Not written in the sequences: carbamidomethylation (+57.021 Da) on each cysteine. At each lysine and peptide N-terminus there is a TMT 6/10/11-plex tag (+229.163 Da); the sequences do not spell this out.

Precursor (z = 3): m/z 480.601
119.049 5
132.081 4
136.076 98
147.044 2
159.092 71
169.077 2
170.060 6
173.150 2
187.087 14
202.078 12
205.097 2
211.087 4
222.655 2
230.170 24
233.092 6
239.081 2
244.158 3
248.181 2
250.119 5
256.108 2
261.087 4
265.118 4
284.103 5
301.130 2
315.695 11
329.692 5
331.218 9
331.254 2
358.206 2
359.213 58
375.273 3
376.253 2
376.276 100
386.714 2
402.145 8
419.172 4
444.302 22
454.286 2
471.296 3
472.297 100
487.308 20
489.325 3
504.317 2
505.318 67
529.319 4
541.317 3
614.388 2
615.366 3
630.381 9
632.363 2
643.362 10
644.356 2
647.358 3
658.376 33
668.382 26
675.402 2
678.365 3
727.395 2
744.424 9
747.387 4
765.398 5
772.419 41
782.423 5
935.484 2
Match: EIWNYEK
Assignment confidence: 0.99
Mods: only the fixed ones
Formula: C62[13C]8H104N12[15N]2O18
Intensity explained: 81%
Cleavages seen: 6 of 6
Precursor neutral mass: 1438.781 Da
Annotated peaks: y1 at 376.276 | y2 at 505.318 | y3 at 668.382 | y4 at 782.423 | b1 at 359.213 | b2 at 472.297 | b3 at 658.376 | b4 at 772.419 | b5 at 935.484 | y2-H2O at 487.308 | y2-H2O^2 at 244.158 | y4-NH3 at 765.398 | b2-H2O at 454.286 | a1 at 331.218 | a2 at 444.302 | a3 at 630.381 | a4 at 744.424 | int(WN) at 301.130 | imm(Y) at 136.076 | imm(W) at 159.092 | intact tag at 230.170

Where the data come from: The origin of the sample is Chryseobacterium sp. P567. Recorded for this sample: strain: WX1; material: cells; time: 24 h; medium: doxycycline degradation medium. Cleavage enzyme: trypsin. Fragmentation by HCD; spectra measured on Orbitrap Exploris 480.